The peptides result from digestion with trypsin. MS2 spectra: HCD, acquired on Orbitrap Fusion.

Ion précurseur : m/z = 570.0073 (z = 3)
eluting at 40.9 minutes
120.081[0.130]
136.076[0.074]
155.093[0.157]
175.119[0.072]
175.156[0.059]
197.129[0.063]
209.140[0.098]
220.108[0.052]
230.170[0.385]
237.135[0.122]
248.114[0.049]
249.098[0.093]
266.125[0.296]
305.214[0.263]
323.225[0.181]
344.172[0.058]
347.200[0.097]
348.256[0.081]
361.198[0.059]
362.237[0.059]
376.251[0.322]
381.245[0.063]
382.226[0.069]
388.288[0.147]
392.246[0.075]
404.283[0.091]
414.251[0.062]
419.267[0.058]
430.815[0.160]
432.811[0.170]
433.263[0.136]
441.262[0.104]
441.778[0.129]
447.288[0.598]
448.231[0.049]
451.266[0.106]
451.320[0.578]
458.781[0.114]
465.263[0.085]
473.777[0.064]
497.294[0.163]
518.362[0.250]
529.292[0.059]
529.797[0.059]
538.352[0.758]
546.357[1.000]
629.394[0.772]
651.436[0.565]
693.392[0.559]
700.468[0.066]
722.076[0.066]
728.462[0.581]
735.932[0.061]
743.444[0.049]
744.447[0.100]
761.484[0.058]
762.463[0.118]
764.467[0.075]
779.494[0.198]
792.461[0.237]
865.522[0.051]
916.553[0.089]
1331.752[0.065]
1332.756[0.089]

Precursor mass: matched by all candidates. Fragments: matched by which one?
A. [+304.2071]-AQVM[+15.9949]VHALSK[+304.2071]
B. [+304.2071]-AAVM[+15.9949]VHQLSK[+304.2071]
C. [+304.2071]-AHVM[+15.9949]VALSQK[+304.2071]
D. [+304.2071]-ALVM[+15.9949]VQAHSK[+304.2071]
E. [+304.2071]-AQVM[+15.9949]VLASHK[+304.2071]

Candidate B. Matched b and y ions: 6 for A, 14 for B, 5 for C, 4 for D and 3 for E.

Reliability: firm
Peak labels:
451.320	y1
538.352	y2
651.436	y3
779.494	y4
916.553	y5
458.781	y5^2
1332.756	y9
376.251	b1
447.288	b2
546.357	b3
693.392	b4
792.461	b5
465.263	b6^2
529.292	b7^2
761.484	y4-H2O
762.463	y4-NH3
381.245	y4-H2O^2
629.394	b4-CH4SO
728.462	b5-CH4SO
865.522	b6-CH4SO
348.256	a1
518.362	a3
764.467	a5
209.140	int. VH-CO
237.135	int. VH
266.125	int. HQ
305.214	tag ion
529.797	b7^2 13C